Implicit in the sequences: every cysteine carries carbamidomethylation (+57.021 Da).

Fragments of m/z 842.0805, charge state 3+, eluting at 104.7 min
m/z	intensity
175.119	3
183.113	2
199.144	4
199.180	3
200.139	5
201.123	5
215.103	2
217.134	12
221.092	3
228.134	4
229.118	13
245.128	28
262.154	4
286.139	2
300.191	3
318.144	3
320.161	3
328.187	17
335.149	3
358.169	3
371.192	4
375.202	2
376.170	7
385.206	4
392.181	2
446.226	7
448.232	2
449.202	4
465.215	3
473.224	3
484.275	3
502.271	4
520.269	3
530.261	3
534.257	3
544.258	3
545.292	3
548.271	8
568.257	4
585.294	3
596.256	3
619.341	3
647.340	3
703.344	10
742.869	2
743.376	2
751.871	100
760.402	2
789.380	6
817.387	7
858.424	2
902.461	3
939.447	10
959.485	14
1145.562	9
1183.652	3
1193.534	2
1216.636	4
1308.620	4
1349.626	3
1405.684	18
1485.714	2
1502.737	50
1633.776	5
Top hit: LDVVGYPFMPPYWGLGFHLCR (0.99)
Modifications: only the fixed ones | Intensity explained: 82% | From protein: Lysosomal alpha-glucosidase (GAA, P10253) | Location: 355-375 | Organism: Homo sapiens
Annotated peaks: {"y1+": 175.119, "y2+": 335.149, "y3+": 448.232, "y4+": 585.294, "y6+": 789.380, "y7+": 902.461, "y8+": 959.485, "y9+": 1145.562, "y10+": 1308.620, "y11+": 1405.684, "y11++": 703.344, "y12+": 1502.737, "y12++": 751.871, "y13+": 1633.776, "y13++": 817.387, "y15++": 939.447, "b2+": 229.118, "b3+": 328.187, "b5+": 484.275, "b6+": 647.340, "y4-NH3+": 568.257, "y5-NH3++": 358.169, "y12-NH3+": 1485.714, "a2+": 201.123, "a3+": 300.191, "a6+": 619.341, "internal VV": 199.144, "internal DV": 215.103, "internal PF-CO": 217.134, "internal GY": 221.092, "internal GLG": 228.134, "internal PF": 245.128, "internal GYP": 318.144, "internal VGY": 320.161, "internal DVVG": 371.192, "internal GLGF": 375.202, "internal PFM": 376.170, "internal GYPF": 465.215, "internal PFMP": 473.224, "internal PPYW": 544.258}

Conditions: This sample is of Homo sapiens origin. Experimental condition: material: lung tissue; clinical group: lung adenocarcinoma tumor; method: nanoLC-MS/MS, Q Exactive Plus, data-dependent, label-free. Fragmentation technique: HCD.